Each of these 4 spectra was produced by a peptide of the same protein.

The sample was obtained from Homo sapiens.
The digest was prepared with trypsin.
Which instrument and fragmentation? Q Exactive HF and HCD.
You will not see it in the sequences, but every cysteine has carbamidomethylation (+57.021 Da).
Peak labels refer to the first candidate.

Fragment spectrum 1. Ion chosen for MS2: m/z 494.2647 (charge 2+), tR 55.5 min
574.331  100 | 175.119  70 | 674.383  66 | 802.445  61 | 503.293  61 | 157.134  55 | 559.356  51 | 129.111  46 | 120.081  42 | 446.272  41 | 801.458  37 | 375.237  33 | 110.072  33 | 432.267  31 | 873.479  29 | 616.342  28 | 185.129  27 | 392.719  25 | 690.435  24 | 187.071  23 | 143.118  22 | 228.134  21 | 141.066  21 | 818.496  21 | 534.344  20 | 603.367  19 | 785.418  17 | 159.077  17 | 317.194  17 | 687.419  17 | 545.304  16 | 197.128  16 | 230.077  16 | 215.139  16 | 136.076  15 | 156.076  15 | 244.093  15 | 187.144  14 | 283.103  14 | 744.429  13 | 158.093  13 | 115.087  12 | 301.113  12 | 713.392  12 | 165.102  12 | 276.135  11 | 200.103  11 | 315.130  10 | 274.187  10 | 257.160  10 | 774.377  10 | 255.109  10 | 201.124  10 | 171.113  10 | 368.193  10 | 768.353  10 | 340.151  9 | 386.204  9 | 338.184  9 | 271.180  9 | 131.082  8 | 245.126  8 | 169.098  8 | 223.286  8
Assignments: 574.331 is y6; 175.119 is y1; 503.293 is y5; 801.458 is y9; 375.237 is y3; 392.719 is y9-NH3++; 187.071 is b2; 228.134 is internal GGL; 159.077 is a2; 687.419 is y7; 230.077 is internal DGG; 244.093 is b3; 283.103 is b4-H2O; 744.429 is y8; 158.093 is y1-NH3; 301.113 is b4; 200.103 is internal AAG; 245.126 is y2-NH3
Suggested sequence: ADGGLAAGLSR
How sure: 0.99
Looks chimeric with: SLHTEEAPALDAAR [z=3] - 201.124 is b2; 317.194 is y3; 338.184 is b3; 545.304 is y5; 616.342 is y6; 713.392 is y7; 768.353 is b7

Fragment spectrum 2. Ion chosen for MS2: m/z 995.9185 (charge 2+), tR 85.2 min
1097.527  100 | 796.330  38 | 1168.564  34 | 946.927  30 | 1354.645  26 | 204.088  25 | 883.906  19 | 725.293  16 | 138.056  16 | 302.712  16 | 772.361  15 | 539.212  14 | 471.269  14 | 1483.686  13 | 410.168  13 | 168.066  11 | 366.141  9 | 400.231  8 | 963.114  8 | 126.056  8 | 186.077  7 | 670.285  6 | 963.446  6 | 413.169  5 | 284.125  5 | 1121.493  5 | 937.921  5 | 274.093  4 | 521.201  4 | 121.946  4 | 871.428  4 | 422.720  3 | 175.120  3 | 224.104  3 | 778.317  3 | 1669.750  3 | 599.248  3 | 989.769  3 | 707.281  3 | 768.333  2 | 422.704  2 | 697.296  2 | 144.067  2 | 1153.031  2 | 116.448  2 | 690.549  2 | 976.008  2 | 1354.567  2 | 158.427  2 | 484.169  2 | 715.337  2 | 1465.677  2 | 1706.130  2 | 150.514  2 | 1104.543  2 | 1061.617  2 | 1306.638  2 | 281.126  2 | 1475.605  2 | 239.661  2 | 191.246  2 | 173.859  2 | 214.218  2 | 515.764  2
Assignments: 1097.527 is y10; 796.330 is b8-H3PO4; 1168.564 is y11; 946.927 is prec-H3PO4++; 1354.645 is y12; 883.906 is y16++; 725.293 is b7-H3PO4; 772.361 is y7; 539.212 is b6-H3PO4; 471.269 is y4; 1483.686 is y13; 410.168 is b5-H3PO4; 400.231 is y3; 670.285 is internal PGEEWA; 413.169 is internal PGEE; 284.125 is internal PGE; 1121.493 is b11-H3PO4; 871.428 is y8; 175.120 is y1; 224.104 is b3-H3PO4; 1669.750 is y15; 599.248 is internal PGEEW; 715.337 is y6; 1465.677 is y13-H2O; 281.126 is b4-H3PO4
Suggested sequence: GS(+79.97)PGEEWAPEVGEDAPQR
How sure: 0.99

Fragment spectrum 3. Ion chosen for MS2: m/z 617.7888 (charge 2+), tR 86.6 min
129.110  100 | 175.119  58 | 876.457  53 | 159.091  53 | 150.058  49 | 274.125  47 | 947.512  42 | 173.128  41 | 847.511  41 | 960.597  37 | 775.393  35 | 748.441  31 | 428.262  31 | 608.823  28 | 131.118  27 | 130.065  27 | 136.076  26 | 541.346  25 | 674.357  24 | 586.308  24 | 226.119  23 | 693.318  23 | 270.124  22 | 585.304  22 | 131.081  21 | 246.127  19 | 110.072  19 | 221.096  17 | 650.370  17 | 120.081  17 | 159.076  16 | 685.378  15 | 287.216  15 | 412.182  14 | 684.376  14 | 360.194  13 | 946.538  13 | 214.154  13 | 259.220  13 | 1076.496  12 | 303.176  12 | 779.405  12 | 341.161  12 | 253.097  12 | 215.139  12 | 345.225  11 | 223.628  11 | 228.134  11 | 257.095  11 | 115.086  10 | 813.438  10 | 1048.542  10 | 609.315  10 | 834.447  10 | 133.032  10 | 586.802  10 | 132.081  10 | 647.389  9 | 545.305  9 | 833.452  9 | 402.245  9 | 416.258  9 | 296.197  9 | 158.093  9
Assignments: 175.119 is y1; 159.091 is imm. W; 775.393 is y7; 131.081 is a2; 159.076 is b2; 1076.496 is y9; 303.176 is y3; 545.305 is y5; 416.258 is y4; 158.093 is y1-NH3
Suggested sequence: SADWTEELGAR
How sure: 0.99

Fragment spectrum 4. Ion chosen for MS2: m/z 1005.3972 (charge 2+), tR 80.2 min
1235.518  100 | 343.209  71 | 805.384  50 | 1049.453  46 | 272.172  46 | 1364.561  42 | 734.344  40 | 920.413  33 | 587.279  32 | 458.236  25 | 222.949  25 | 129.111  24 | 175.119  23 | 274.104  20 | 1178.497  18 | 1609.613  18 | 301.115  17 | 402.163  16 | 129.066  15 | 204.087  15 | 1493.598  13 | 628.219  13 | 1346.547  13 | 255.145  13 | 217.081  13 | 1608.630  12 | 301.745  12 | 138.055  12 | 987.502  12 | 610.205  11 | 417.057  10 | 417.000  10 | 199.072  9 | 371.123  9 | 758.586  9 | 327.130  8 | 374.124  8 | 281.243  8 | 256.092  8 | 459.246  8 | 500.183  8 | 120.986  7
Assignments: 1235.518 is y11; 343.209 is y3; 805.384 is y7; 1049.453 is y9; 272.172 is y2; 1364.561 is y12; 734.344 is y6; 920.413 is y8; 587.279 is y5; 458.236 is y4; 175.119 is y1; 274.104 is internal GDT; 1178.497 is y10; 301.115 is b4; 402.163 is b5; 129.066 is b2; 1493.598 is y13; 628.219 is b7-H2O; 1346.547 is y12-H2O; 255.145 is y2-NH3; 217.081 is internal DT; 1608.630 is y14; 199.072 is internal DT-H2O; 256.092 is internal GDT-H2O
Suggested sequence: GAGDTDEEGEEDAFEDAPR
How sure: 0.99

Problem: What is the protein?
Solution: Formin-2 (FMN2, Q9NZ56).